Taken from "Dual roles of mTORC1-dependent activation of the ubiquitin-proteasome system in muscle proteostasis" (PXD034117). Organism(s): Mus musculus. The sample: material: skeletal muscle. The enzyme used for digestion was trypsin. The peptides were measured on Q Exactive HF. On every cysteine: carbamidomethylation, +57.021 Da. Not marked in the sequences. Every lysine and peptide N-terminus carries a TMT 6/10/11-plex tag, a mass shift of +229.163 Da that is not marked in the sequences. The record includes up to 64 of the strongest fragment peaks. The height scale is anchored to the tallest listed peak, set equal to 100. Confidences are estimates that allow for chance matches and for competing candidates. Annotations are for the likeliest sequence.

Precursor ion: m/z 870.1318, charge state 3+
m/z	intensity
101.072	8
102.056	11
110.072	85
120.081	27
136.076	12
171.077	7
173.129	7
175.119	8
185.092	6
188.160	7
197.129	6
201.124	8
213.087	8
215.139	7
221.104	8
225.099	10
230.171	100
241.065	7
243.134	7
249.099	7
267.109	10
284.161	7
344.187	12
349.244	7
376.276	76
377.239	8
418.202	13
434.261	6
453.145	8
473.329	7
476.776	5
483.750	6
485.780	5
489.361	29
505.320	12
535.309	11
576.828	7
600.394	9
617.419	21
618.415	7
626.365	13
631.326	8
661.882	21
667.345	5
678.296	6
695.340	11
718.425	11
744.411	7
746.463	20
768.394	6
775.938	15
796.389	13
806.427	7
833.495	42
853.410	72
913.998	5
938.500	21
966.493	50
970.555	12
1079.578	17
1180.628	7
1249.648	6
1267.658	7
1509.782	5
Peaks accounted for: 101.072: imm(Q), 102.056: imm(E), 110.072: imm(H), 120.081: imm(F), 173.129: internal-SL-CO, 197.129: internal-LT-H2O, 201.124: internal-SL, 215.139: internal-LT, 225.099: internal-HS, 230.171: whole tag, 243.134: internal-LE, 249.099: internal-EH-H2O, 267.109: internal-EH, 349.244: a1, 376.276: y1, 377.239: b1, 434.261: b2, 476.776: y6-H2O²⁺, 485.780: y6²⁺, 489.361: y2, 535.309: b3, 600.394: y3-NH3, 617.419: y3, 667.345: a4, 695.340: b4, 746.463: y4, 768.394: a5, 796.389: b5, 833.495: y5, 853.410: b6, 938.500: a7, 966.493: b7, 970.555: y6, 1079.578: b8, 1180.628: b9, 1249.648: b10-H2O, 1267.658: b10, 1509.782: b12
Likeliest peptide: FGTCTGILTSLEEHSEQLK - secure
Protein match: D-glutamate cyclase, mitochondrial (Dglucy, Q8BH86) | Residues: 94-112 | Species: Mus musculus | Residues the ladder does not order: L11-E12